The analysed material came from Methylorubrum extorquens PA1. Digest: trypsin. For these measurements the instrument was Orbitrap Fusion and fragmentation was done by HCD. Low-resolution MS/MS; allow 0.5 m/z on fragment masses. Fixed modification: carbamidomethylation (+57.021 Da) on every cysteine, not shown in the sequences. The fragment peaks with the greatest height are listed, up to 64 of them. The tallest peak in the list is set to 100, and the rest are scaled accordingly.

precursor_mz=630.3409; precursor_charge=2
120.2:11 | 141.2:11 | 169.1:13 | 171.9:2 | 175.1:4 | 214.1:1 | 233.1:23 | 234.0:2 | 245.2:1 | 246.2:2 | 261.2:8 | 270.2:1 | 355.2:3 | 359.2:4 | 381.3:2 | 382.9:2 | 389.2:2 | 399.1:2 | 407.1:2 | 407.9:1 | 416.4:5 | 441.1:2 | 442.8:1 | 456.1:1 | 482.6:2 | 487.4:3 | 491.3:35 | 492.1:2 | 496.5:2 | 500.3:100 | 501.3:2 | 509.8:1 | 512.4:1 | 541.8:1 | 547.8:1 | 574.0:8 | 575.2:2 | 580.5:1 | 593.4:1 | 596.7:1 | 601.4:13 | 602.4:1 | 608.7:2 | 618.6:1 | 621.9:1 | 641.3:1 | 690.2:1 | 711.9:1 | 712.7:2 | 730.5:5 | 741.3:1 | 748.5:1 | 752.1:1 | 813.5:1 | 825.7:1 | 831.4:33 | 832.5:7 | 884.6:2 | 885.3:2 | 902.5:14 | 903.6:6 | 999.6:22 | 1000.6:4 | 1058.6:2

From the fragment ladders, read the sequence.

Converting the precursor at m/z 630.3409 (2+) to neutral mass gives 1258.667 Da.

The y series goes from the C-terminus, and its starting value is water plus a proton (19.018):
y1 175.1: +156.1 = R
y3 359.2: +184.1 = a gap, perhaps A + L/I, or P + S
y4 487.4: +128.2 = K/Q
y5 601.4: +114.0 = N
y6 730.5: +129.1 = E
y7 831.4: +100.9 = T
y8 902.5: +71.1 = A
y9 999.6: +97.1 = P
Delta mass, final y ion to intact peptide (MH+): 260.1 = a gap, perhaps E + M, or F + L/I, or L/I + M(+15.99), or P + Y

What the steps support is [260.1]PATEN(K/Q)[184.1]R; they leave the rest open.

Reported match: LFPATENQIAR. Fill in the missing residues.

LF accounts for the 260.1 gap (calc. 260.152).
IA accounts for the 184.1 gap (calc. 184.121).
Peptide mass: 1258.667 Da (calculated).

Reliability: very strong, 99%
Fragment ions:
m/z 175.1: y1
m/z 359.2: y3
m/z 487.4: y4
m/z 601.4: y5
m/z 730.5: y6
m/z 831.4: y7
m/z 416.4: y7++
m/z 902.5: y8
m/z 999.6: y9
m/z 500.3: y9++
m/z 574.0: y10++
m/z 261.2: b2
m/z 491.3: y9-H2O++
m/z 233.1: a2
m/z 120.2: immonium F
m/z 602.4: y5 isotope
m/z 832.5: y7 isotope
m/z 903.6: y8 isotope
m/z 1000.6: y9 isotope